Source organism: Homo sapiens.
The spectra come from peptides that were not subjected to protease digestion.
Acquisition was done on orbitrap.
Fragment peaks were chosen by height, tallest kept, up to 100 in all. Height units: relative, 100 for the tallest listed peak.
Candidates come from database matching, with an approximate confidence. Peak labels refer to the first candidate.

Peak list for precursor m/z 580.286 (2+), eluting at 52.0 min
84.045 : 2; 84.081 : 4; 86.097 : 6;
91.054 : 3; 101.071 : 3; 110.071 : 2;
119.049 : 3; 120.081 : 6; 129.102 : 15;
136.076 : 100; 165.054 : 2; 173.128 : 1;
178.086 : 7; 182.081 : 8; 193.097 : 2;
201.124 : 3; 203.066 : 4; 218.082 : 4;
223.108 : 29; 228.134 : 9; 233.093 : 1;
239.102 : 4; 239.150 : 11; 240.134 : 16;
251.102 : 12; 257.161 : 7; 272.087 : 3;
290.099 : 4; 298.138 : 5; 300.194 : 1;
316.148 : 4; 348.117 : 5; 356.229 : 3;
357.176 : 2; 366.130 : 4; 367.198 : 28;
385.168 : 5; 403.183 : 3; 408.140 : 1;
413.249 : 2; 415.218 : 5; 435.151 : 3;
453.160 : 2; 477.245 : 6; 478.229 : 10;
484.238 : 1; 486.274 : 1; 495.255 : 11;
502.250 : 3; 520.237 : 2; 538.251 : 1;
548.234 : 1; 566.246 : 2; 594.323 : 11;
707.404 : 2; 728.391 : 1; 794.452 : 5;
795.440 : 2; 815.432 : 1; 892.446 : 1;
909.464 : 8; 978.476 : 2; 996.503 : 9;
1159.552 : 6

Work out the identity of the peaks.
84.045 (immonium Q-NH3), 84.081 (immonium K-NH3), 86.097 (immonium L/I), 101.071 (immonium Q), 136.076 (immonium Y), 173.128 (SL-CO internal), 182.081 (y1+), 201.124 (SL internal), 203.066 (SD internal), 223.108 (a2+), 228.134 (VQ internal), 233.093 (b2-H2O+), 239.102 (y2+), 251.102 (b2+), 257.161 (QK internal), 272.087 (SDS-H2O internal), 290.099 (SDS internal), 298.138 (DSL-H2O internal), 300.194 (SLV internal), 316.148 (DSL internal), 348.117 (b3-H2O+), 356.229 (VQK internal), 366.130 (b3+), 367.198 (y3+), 403.183 (SDSL internal), 413.249 (VQKG internal), 415.218 (DSLV internal), 435.151 (b4-H2O+), 453.160 (b4+), 477.245 (y4-H2O+), 478.229 (y4-NH3+), 495.255 (y4+), 538.251 (a5+), 548.234 (b5-H2O+), 566.246 (b5+), 594.323 (y5+), 707.404 (y6+), 892.446 (y8-NH3+), 909.464 (y8+), 978.476 (b9+), 996.503 (y9+)

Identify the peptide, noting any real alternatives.
YSDSLVQKGY
Estimated probability: 99%

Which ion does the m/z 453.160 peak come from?
m/z 453.160 = b4+; the first 4 residues (YSDS), charge 1+.